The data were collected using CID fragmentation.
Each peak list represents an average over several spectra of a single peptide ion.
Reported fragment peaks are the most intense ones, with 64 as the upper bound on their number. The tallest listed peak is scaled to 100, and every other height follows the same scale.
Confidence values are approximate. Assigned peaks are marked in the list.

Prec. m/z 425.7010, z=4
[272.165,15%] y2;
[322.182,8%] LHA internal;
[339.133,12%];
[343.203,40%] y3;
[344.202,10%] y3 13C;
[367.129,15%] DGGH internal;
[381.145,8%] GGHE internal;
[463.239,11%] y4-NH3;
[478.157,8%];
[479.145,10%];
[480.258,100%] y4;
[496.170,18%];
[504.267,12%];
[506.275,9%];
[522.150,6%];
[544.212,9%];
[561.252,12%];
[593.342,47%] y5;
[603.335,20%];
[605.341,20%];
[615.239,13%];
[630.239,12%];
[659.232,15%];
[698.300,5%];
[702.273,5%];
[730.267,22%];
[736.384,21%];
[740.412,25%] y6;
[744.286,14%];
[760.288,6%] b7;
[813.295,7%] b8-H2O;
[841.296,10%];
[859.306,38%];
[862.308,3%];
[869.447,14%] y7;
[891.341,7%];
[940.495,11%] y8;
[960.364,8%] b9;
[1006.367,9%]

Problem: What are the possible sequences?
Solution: TDGGHEYAEFLHAPR
Probability: 99%
Next best: none

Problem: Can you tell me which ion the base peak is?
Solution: Peak at m/z 480.258, assigned y4: the last 4 residues (HAPR), charge 1+.

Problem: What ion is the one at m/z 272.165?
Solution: The ion observed at m/z 272.165 is y2. It represents the last 2 residues (PR), charge 1+.